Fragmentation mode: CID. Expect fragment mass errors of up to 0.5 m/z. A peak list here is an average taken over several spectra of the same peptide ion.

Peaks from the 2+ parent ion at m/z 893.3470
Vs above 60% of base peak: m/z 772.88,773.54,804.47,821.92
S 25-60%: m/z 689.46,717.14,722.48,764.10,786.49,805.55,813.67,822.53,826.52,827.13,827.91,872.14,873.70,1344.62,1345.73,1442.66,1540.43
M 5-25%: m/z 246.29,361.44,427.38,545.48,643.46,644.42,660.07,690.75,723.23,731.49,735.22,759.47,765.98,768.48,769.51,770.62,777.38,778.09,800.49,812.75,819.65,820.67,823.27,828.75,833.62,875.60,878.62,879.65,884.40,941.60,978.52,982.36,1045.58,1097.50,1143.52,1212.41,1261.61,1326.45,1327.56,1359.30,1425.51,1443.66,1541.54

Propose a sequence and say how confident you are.
(me2)-ELK(me2)FDDGS(ph)DS(ph)DDAK(me2) - 0.99

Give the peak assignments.
y2 246.29
y3 361.44
b3 427.38
y5-H3PO4 545.48
y5 643.46
b5 689.46
y13-H3PO4 2+ 765.98
b6-H2O 786.49
b6 804.47
b6 iso1 805.55
y8 982.36
b9-H3PO4 1045.58
y9 1097.50
b9 1143.52
y10 1212.41
y11-H3PO4 1261.61
b11-H3PO4 1327.56
y11 1359.30
b11 1425.51
b12-H3PO4 1442.66
b12-H3PO4 iso1 1443.66
b12 1540.43
b12 iso1 1541.54

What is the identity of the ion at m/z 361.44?
m/z 361.44, ion y3, the last 3 residues (DAK), charge 1+.

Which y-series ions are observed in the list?
y2, y3, y5, y8, y9, y10 and y11.

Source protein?
Protein transport protein SEC16A homolog (MAG5, Q9FGK9), residues 36 to 49.

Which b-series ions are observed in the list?
b3, b5, b6, b9, b11 and b12.